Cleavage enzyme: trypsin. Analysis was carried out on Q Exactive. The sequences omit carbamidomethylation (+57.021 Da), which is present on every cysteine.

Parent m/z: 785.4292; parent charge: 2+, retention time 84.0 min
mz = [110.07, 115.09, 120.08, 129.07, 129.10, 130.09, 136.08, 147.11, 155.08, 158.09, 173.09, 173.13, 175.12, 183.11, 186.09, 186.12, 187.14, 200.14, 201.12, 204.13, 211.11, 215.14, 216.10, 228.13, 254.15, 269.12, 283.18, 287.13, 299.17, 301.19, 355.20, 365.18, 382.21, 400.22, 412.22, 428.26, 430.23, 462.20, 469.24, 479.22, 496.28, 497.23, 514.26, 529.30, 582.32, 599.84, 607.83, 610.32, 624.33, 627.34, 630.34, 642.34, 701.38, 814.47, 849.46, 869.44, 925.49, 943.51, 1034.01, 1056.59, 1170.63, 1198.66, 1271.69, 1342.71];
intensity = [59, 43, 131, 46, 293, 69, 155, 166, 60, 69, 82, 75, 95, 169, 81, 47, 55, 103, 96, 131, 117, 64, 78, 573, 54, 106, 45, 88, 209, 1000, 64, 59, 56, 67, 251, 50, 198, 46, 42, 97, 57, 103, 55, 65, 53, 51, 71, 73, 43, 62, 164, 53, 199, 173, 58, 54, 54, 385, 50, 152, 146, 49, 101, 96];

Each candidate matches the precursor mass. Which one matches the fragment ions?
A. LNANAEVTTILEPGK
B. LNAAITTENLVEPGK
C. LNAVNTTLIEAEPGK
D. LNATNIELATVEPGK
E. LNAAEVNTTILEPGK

D - LNATNIELATVEPGK. Matched b and y ions per candidate: 8 for A, 9 for B, 8 for C, 18 for D and 8 for E.

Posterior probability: 0.99
Fragment assignments:
- y(1)-H2O, 129.10
- y(1)-NH3, 130.09
- y(1), 147.11
- int(PG), 155.08
- int(NA-CO), 158.09
- int(AT), 173.09
- int(TV-CO), 173.13
- int(TV-H2O), 183.11
- int(NA), 186.09
- y(2)-H2O, 186.12
- a(2), 200.14
- int(TV), 201.12
- y(2), 204.13
- b(2)-NH3, 211.11
- int(TN), 216.10
- b(2), 228.13
- int(NAT-H2O), 269.12
- y(3)-H2O, 283.18
- int(NAT), 287.13
- b(3), 299.17
- y(3), 301.19
- b(4)-H2O, 382.21
- b(4), 400.22
- y(4)-H2O, 412.22
- y(4), 430.23
- b(5)-NH3, 497.23
- b(5), 514.26
- y(5), 529.30
- b(6)-NH3, 610.32
- b(6), 627.34
- y(6), 630.34
- y(7), 701.38
- y(8), 814.47
- y(9)-H2O, 925.49
- y(9), 943.51
- y(10), 1056.59
- y(11), 1170.63
- y(12), 1271.69
- y(13), 1342.71